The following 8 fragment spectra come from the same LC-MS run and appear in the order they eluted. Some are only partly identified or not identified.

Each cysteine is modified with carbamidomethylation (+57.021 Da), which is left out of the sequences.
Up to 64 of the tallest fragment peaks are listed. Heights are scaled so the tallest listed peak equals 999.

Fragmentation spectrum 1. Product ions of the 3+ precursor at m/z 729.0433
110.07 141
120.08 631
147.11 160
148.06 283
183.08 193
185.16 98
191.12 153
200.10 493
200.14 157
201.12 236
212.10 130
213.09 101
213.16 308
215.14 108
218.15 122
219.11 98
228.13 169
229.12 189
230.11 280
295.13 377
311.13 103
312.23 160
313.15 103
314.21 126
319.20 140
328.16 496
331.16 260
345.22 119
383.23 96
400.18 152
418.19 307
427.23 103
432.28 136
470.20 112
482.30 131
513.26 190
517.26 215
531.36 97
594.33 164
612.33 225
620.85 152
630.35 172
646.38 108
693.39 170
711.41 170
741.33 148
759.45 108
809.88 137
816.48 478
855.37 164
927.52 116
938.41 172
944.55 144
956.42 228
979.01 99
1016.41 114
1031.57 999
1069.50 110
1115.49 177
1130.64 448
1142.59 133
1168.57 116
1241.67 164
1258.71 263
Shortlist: unknown

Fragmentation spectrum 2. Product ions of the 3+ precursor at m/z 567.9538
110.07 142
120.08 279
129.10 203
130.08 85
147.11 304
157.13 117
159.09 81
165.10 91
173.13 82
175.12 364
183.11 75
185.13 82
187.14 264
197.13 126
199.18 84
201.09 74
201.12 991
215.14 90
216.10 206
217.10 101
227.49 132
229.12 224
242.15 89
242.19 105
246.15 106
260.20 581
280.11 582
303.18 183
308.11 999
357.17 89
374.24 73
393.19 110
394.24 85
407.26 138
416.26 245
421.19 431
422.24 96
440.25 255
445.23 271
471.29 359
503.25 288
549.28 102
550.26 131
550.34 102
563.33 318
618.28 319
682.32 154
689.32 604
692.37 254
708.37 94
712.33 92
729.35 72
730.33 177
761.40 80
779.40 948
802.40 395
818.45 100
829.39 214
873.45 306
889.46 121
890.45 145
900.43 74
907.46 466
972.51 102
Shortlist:
- SQN(deam)ASLQVAIADAEQR 70%
- SQNASLQ(deam)VAIADAEQR 25%
Localization is not certain.
Marked peaks for the first candidate:
110.07 142 unknown
120.08 279 unknown
129.10 203 unknown
130.08 85 unknown
147.11 304 unknown
157.13 117 unknown
159.09 81 unknown
165.10 91 unknown
173.13 82 unknown
175.12 364 y1
183.11 75 unknown
185.13 82 unknown
187.14 264 unknown
197.13 126 unknown
199.18 84 unknown
201.09 74 unknown
201.12 991 unknown
215.14 90 unknown
216.10 206 b2
217.10 101 unknown
227.49 132 unknown
229.12 224 unknown
242.15 89 unknown
242.19 105 unknown
246.15 106 unknown
260.20 581 unknown
280.11 582 unknown
303.18 183 y2
308.11 999 unknown
357.17 89 unknown
374.24 73 unknown
393.19 110 y7-NH3++
394.24 85 unknown
407.26 138 unknown
416.26 245 unknown
421.19 431 unknown
422.24 96 unknown
440.25 255 unknown
445.23 271 unknown
471.29 359 unknown
503.25 288 y4
549.28 102 unknown
550.26 131 unknown
550.34 102 unknown
563.33 318 unknown
618.28 319 y5
682.32 154 unknown
689.32 604 y6
692.37 254 unknown
708.37 94 unknown
712.33 92 b7-H2O
729.35 72 unknown
730.33 177 b7
761.40 80 unknown
779.40 948 unknown
802.40 395 y7
818.45 100 unknown
829.39 214 b8
873.45 306 y8
889.46 121 unknown
890.45 145 unknown
900.43 74 b9
907.46 466 unknown
972.51 102 y9

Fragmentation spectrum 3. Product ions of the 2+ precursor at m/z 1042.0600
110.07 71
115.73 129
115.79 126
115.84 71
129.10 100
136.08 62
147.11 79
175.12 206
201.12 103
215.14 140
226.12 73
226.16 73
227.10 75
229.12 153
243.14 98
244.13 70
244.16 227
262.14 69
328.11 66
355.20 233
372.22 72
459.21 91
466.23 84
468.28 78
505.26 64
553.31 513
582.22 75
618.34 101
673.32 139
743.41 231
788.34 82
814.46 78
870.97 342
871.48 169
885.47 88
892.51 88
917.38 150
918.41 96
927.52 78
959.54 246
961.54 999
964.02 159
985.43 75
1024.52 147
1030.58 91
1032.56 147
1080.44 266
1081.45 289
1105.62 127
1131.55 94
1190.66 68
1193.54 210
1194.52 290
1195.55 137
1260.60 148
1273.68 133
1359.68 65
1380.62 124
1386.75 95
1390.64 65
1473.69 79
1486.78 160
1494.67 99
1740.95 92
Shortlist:
- EVLPEKIQDAEIVLDKDK isolated at M+1 90%
Backbone bonds with an ion: 10 of 17
Marked peaks:
110.07 71 unknown
115.73 129 unknown
115.79 126 unknown
115.84 71 unknown
129.10 100 y1-H2O
136.08 62 unknown
147.11 79 y1
175.12 206 unknown
201.12 103 a2
215.14 140 unknown
226.12 73 unknown
226.16 73 unknown
227.10 75 unknown
229.12 153 b2
243.14 98 unknown
244.13 70 unknown
244.16 227 unknown
262.14 69 y2
328.11 66 unknown
355.20 233 int. PEK
372.22 72 y3-H2O
459.21 91 unknown
466.23 84 unknown
468.28 78 int. LPEK
505.26 64 y4
553.31 513 unknown
582.22 75 unknown
618.34 101 y5
673.32 139 unknown
743.41 231 unknown
788.34 82 unknown
814.46 78 unknown
870.97 342 y15++
871.48 169 unknown
885.47 88 unknown
892.51 88 unknown
917.38 150 unknown
918.41 96 unknown
927.52 78 y16++
959.54 246 y8
961.54 999 unknown
964.02 159 unknown
985.43 75 unknown
1024.52 147 unknown
1030.58 91 y9
1032.56 147 p-H2O++
1080.44 266 unknown
1081.45 289 unknown
1105.62 127 unknown
1131.55 94 unknown
1190.66 68 unknown
1193.54 210 unknown
1194.52 290 unknown
1195.55 137 unknown
1260.60 148 unknown
1273.68 133 y11
1359.68 65 unknown
1380.62 124 unknown
1386.75 95 y12
1390.64 65 unknown
1473.69 79 unknown
1486.78 160 unknown
1494.67 99 unknown
1740.95 92 y15

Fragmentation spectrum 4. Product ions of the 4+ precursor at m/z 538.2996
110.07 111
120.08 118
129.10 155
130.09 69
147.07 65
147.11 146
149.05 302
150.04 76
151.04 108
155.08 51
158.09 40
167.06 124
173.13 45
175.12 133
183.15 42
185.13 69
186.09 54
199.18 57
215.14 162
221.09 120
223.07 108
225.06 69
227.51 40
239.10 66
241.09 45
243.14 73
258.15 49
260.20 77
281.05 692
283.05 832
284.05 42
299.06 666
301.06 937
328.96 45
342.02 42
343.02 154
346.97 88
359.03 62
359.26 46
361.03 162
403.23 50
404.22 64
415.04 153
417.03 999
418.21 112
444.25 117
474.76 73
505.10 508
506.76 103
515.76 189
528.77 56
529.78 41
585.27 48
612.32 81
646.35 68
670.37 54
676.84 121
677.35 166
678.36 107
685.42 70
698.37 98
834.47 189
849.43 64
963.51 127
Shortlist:
- QGRN(deam)GAIHIFQEIIKPAEK 85%
Backbone bonds with an ion: 10 of 18
Marked peaks:
110.07 111 imm. H
120.08 118 imm. F
129.10 155 y1-H2O
130.09 69 y1-NH3
147.07 65 unknown
147.11 146 y1
149.05 302 unknown
150.04 76 unknown
151.04 108 unknown
155.08 51 unknown
158.09 40 a2
167.06 124 unknown
173.13 45 unknown
175.12 133 unknown
183.15 42 unknown
185.13 69 unknown
186.09 54 b2
199.18 57 unknown
215.14 162 unknown
221.09 120 unknown
223.07 108 unknown
225.06 69 unknown
227.51 40 unknown
239.10 66 unknown
241.09 45 unknown
243.14 73 unknown
258.15 49 y2-H2O
260.20 77 unknown
281.05 692 unknown
283.05 832 unknown
284.05 42 unknown
299.06 666 unknown
301.06 937 unknown
328.96 45 unknown
342.02 42 unknown
343.02 154 unknown
346.97 88 unknown
359.03 62 unknown
359.26 46 unknown
361.03 162 unknown
403.23 50 unknown
404.22 64 unknown
415.04 153 unknown
417.03 999 unknown
418.21 112 b8++
444.25 117 y4
474.76 73 b9++
505.10 508 unknown
506.76 103 unknown
515.76 189 unknown
528.77 56 unknown
529.78 41 unknown
585.27 48 b6
612.32 81 b11++
646.35 68 unknown
670.37 54 a7
676.84 121 b12++
677.35 166 b12++ isotope
678.36 107 unknown
685.42 70 y6
698.37 98 b7
834.47 189 unknown
849.43 64 unknown
963.51 127 unknown

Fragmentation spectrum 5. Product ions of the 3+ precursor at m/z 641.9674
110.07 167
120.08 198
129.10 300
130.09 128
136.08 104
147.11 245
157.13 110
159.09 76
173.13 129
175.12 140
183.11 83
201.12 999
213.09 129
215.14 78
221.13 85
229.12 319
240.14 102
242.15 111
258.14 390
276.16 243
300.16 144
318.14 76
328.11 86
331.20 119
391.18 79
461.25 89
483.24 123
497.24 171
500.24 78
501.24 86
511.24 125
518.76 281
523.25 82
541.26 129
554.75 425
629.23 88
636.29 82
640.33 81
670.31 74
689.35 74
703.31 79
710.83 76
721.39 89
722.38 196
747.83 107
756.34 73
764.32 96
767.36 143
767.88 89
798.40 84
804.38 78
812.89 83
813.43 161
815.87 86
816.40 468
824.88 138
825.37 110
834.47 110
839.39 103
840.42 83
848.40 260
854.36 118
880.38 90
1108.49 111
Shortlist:
- DLAIQLGMLDPAEKDEK + a calcium ion in place of two protons (+37.947 Da) (site open) 40%
Marked peaks:
110.07 167 unknown
120.08 198 unknown
129.10 300 y1-H2O
130.09 128 y1-NH3
136.08 104 unknown
147.11 245 y1
157.13 110 unknown
159.09 76 unknown
173.13 129 unknown
175.12 140 unknown
183.11 83 unknown
201.12 999 a2
213.09 129 unknown
215.14 78 unknown
221.13 85 unknown
229.12 319 b2
240.14 102 unknown
242.15 111 int. IQ
258.14 390 y2-H2O
276.16 243 y2
300.16 144 b3
318.14 76 unknown
328.11 86 unknown
331.20 119 unknown
391.18 79 y3
461.25 89 unknown
483.24 123 unknown
497.24 171 unknown
500.24 78 unknown
501.24 86 unknown
511.24 125 unknown
518.76 281 unknown
523.25 82 unknown
541.26 129 int. PAEKD
554.75 425 unknown
629.23 88 unknown
636.29 82 p-NH3+++
640.33 81 unknown
670.31 74 int. PAEKDE
689.35 74 unknown
703.31 79 unknown
710.83 76 unknown
721.39 89 unknown
722.38 196 unknown
747.83 107 y13-NH3++
756.34 73 y13++
764.32 96 unknown
767.36 143 b14++
767.88 89 unknown
798.40 84 y7-H2O
804.38 78 y14-NH3++
812.89 83 y14++
813.43 161 unknown
815.87 86 b15-H2O++
816.40 468 y7
824.88 138 b15++
825.37 110 unknown
834.47 110 unknown
839.39 103 y15-H2O++
840.42 83 unknown
848.40 260 y15++
854.36 118 unknown
880.38 90 unknown
1108.49 111 b10

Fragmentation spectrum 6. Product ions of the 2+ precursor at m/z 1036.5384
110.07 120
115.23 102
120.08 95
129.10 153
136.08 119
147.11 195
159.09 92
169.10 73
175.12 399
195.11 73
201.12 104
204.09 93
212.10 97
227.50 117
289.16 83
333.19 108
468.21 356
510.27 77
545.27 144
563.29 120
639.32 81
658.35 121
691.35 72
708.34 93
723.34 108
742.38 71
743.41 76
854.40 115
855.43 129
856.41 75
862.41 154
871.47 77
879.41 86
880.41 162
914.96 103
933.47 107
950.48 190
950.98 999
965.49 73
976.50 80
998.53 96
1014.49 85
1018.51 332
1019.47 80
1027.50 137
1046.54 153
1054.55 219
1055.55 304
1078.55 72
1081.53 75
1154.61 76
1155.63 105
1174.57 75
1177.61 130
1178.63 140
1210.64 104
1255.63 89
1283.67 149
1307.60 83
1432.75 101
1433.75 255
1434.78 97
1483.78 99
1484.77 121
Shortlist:
- GIPPSGEPSAPLIYQGIMDK isolated at M+2 90%
Backbone bonds with an ion: 7 of 19
Marked peaks:
110.07 120 unknown
115.23 102 unknown
120.08 95 unknown
129.10 153 y1-H2O
136.08 119 imm. Y
147.11 195 y1
159.09 92 unknown
169.10 73 unknown
175.12 399 unknown
195.11 73 unknown
201.12 104 unknown
204.09 93 unknown
212.10 97 unknown
227.50 117 unknown
289.16 83 unknown
333.19 108 unknown
468.21 356 unknown
510.27 77 unknown
545.27 144 y5-H2O
563.29 120 y5
639.32 81 unknown
658.35 121 unknown
691.35 72 y6
708.34 93 unknown
723.34 108 unknown
742.38 71 unknown
743.41 76 unknown
854.40 115 y7
855.43 129 unknown
856.41 75 unknown
862.41 154 unknown
871.47 77 unknown
879.41 86 unknown
880.41 162 unknown
914.96 103 unknown
933.47 107 unknown
950.48 190 y18++
950.98 999 y18++ isotope
965.49 73 unknown
976.50 80 unknown
998.53 96 unknown
1014.49 85 unknown
1018.51 332 unknown
1019.47 80 unknown
1027.50 137 unknown
1046.54 153 unknown
1054.55 219 unknown
1055.55 304 unknown
1078.55 72 unknown
1081.53 75 unknown
1154.61 76 unknown
1155.63 105 unknown
1174.57 75 unknown
1177.61 130 y10
1178.63 140 unknown
1210.64 104 unknown
1255.63 89 unknown
1283.67 149 unknown
1307.60 83 unknown
1432.75 101 y13
1433.75 255 y13 isotope
1434.78 97 unknown
1483.78 99 unknown
1484.77 121 unknown

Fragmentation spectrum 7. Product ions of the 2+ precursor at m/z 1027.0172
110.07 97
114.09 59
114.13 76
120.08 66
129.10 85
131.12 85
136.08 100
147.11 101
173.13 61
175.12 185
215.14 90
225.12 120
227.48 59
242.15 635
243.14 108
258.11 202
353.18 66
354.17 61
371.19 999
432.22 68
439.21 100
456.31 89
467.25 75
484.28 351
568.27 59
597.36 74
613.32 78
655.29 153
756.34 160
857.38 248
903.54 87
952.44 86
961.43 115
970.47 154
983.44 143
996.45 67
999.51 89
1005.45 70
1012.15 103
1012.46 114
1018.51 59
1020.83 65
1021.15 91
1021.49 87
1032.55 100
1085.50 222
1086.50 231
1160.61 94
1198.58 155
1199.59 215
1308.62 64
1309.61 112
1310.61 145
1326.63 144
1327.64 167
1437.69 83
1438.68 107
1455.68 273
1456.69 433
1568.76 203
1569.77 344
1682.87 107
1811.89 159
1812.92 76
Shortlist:
- IQEIIEQLDITTSEYEK isolated at M+1 80%
- IQEIIEQ(deam)LDITTSEYEK 10%
Either deamidation, or the instrument picked a heavier isotope.
Marked peaks for the first candidate:
110.07 97 unknown
114.09 59 unknown
114.13 76 unknown
120.08 66 unknown
129.10 85 y1-H2O
131.12 85 unknown
136.08 100 imm. Y
147.11 101 y1
173.13 61 unknown
175.12 185 unknown
215.14 90 int. IT
225.12 120 b2-NH3
227.48 59 unknown
242.15 635 b2
243.14 108 int. EI
258.11 202 int. QE
353.18 66 b3-H2O
354.17 61 b3-NH3
371.19 999 b3
432.22 68 unknown
439.21 100 unknown
456.31 89 unknown
467.25 75 b4-NH3
484.28 351 b4
568.27 59 unknown
597.36 74 b5
613.32 78 unknown
655.29 153 y5
756.34 160 y6
857.38 248 y7
903.54 87 unknown
952.44 86 unknown
961.43 115 unknown
970.47 154 y8
983.44 143 unknown
996.45 67 unknown
999.51 89 unknown
1005.45 70 unknown
1012.15 103 unknown
1012.46 114 unknown
1018.51 59 unknown
1020.83 65 unknown
1021.15 91 unknown
1021.49 87 unknown
1032.55 100 unknown
1085.50 222 y9
1086.50 231 y9 isotope
1160.61 94 unknown
1198.58 155 y10
1199.59 215 y10 isotope
1308.62 64 y11-H2O
1309.61 112 y11-NH3
1310.61 145 unknown
1326.63 144 y11
1327.64 167 y11 isotope
1437.69 83 unknown
1438.68 107 unknown
1455.68 273 y12
1456.69 433 y12 isotope
1568.76 203 y13
1569.77 344 y13 isotope
1682.87 107 unknown
1811.89 159 unknown
1812.92 76 unknown

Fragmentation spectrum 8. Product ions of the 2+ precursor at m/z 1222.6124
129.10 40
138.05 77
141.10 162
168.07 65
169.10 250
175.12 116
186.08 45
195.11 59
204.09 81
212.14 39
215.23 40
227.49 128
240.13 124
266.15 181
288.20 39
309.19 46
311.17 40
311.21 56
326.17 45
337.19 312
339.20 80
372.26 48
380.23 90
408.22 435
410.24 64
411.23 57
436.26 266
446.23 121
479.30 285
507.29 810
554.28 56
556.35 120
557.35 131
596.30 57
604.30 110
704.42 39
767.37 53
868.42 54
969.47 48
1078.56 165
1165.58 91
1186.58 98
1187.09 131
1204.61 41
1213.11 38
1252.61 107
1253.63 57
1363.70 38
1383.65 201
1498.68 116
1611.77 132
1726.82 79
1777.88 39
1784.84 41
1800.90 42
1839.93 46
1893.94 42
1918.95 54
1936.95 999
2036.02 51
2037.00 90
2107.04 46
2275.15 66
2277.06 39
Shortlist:
- APPAAVPLDLDMSSPLTYGTPSSR isolated at M+1 99%
Backbone bonds with an ion: 18 of 23
Marked peaks:
129.10 40 unknown
138.05 77 unknown
141.10 162 a2
168.07 65 unknown
169.10 250 b2
175.12 116 y1
186.08 45 unknown
195.11 59 int. PP
204.09 81 unknown
212.14 39 unknown
215.23 40 unknown
227.49 128 unknown
240.13 124 int. PAA
266.15 181 b3
288.20 39 unknown
309.19 46 a4
311.17 40 unknown
311.21 56 unknown
326.17 45 int. PLD
337.19 312 b4
339.20 80 int. PAAV
372.26 48 unknown
380.23 90 a5
408.22 435 b5
410.24 64 unknown
411.23 57 unknown
436.26 266 int. PPAAV
446.23 121 y4
479.30 285 a6
507.29 810 b6
554.28 56 int. PLDLD
556.35 120 unknown
557.35 131 unknown
596.30 57 unknown
604.30 110 y6
704.42 39 unknown
767.37 53 y7
868.42 54 y8
969.47 48 unknown
1078.56 165 y10
1165.58 91 y11
1186.58 98 y23++
1187.09 131 unknown
1204.61 41 unknown
1213.11 38 p-H2O++
1252.61 107 y12
1253.63 57 unknown
1363.70 38 unknown
1383.65 201 y13
1498.68 116 y14
1611.77 132 y15
1726.82 79 y16
1777.88 39 unknown
1784.84 41 unknown
1800.90 42 unknown
1839.93 46 b18
1893.94 42 unknown
1918.95 54 y18-H2O
1936.95 999 y18
2036.02 51 y19
2037.00 90 unknown
2107.04 46 y20
2275.15 66 y22
2277.06 39 unknown

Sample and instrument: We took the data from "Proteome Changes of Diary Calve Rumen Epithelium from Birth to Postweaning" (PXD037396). This one is from Bos taurus. Rumen epithelium ground in liquid nitrogen, lysed in urea buffer, reduced, alkylated, acetone precipitated, trypsin digested and C18 desalted. Label-free nanoLC-MS/MS on a C18 column with a Q Exactive HF, data-dependent top-40 HCD. Sample details: strain: Holstein; material: rumen epithelium. Digest: trypsin. Acquisition details: instrument Q Exactive HF, fragmentation HCD.